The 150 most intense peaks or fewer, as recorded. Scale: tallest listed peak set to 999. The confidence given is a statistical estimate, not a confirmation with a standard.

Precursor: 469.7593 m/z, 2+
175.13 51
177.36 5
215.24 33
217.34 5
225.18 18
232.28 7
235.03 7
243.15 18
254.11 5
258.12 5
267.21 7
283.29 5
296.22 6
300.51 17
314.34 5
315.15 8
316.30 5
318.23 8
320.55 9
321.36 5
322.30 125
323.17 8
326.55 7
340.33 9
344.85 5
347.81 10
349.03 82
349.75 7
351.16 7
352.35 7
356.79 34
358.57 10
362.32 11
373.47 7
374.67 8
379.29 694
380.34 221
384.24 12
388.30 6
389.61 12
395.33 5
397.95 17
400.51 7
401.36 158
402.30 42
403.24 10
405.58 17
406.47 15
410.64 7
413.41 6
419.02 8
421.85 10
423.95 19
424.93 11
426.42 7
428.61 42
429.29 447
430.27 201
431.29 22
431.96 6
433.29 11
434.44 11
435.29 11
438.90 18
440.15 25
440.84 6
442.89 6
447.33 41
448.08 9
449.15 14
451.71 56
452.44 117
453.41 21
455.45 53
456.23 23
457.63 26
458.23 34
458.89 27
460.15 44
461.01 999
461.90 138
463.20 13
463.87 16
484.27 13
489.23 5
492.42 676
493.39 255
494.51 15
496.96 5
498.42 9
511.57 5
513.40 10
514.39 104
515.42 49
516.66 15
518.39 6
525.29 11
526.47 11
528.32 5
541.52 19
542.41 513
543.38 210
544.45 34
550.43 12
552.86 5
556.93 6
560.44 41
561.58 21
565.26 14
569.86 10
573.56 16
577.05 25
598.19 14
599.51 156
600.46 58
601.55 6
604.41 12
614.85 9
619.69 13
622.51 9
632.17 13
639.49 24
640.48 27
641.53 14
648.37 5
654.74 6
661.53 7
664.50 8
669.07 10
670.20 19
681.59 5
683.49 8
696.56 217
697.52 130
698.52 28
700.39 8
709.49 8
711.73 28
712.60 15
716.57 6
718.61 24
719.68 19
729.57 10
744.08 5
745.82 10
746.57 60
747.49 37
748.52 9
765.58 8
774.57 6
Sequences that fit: {"ELGFLGFR": 0.99}
Mods: none
Theoretical neutral mass: 937.5022 Da
Explained intensity: 66%
Cleavages seen: 6 of 7
Neutral mass: 937.504 Da
Residues the ladder does not order: E1-L2
Assignments:
175.13: y(1) +R
322.30: y(2) +F
379.29: y(3) +G
492.42: y(4) +L
639.49: y(5) +F
696.56: y(6) +G
349.03: y(6)^2+
447.33: b(4)
560.44: b(5) +L
429.29: b(4)-H2O
542.41: b(5)-H2O
599.51: b(6)-H2O
746.57: b(7)-H2O
215.24: a(2)
461.01: p-H2O^2+
380.34: y(3) M+1
493.39: y(4) M+1
543.38: b(5)-H2O M+1
600.46: b(6)-H2O M+1
747.49: b(7)-H2O M+1

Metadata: Organism of origin: Selaginella moellendorffii. Recorded for this sample: run type: fraction series; material: green tissue; extract: native protein extract, size exclusion chromatography; fraction: SEC fraction 04. Digestion enzyme: trypsin. Source instrument: Orbitrap Fusion Lumos. Fragment tolerance: 0.5 m/z.